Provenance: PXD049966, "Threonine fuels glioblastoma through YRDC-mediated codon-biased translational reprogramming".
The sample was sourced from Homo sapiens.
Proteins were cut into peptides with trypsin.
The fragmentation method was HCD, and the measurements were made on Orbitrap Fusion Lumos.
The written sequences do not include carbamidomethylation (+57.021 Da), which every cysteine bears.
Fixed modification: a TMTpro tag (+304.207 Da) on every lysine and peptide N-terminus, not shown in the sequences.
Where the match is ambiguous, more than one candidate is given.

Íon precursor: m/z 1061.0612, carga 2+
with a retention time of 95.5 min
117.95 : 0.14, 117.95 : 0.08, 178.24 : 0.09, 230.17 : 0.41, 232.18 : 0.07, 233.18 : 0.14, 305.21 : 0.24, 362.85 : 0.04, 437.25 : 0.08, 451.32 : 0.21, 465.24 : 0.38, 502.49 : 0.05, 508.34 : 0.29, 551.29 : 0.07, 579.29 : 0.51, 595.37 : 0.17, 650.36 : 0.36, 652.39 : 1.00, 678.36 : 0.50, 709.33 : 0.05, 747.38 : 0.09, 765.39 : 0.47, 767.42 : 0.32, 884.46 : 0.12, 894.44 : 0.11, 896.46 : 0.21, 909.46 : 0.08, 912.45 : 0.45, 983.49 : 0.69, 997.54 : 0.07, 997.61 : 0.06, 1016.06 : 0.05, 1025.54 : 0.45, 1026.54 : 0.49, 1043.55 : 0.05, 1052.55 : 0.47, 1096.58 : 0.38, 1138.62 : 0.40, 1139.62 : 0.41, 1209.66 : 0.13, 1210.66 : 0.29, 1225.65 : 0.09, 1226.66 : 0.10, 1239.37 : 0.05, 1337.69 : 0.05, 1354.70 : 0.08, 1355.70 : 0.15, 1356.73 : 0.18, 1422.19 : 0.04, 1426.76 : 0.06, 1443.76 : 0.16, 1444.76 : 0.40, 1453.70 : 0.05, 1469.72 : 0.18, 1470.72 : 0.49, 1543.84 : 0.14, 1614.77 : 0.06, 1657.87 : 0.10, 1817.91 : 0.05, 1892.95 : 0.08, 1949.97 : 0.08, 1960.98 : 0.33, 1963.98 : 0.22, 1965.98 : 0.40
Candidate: CNVSFLLSEDGSGK
ID confidence: high
Other possibilities: none
Modifications: only the fixed ones; Chemical formula: C79[13C]14H151N19[15N]4O30S; Calculated mass: 2120.1069 Da; Backbone bonds with an ion: 13 of 13; Protein's organism: Homo sapiens; Observed mass: 2120.108 Da; Residues whose order the peaks leave open: none
Peak annotations:
652.39: y4
983.49: y7
579.29: b2
678.36: b3
1026.54: b6 iso1
765.39: b4
1052.55: parent-NH3++
1025.54: b6
912.45: b5
1139.62: b7 iso1
1138.62: b7
1096.58: y8
465.24: b1
650.36: a3
767.42: y5
508.34: y2
305.21: tag ion
451.32: y1
896.46: y6
1356.73: y10
1469.72: b10
595.37: y3
1443.76: y11
1209.66: y9
884.46: a5
894.44: b5-H2O
1226.66: b8 iso1
1225.65: b8
747.38: b4-H2O
437.25: a1
1354.70: b9
997.54: a6
551.29: a2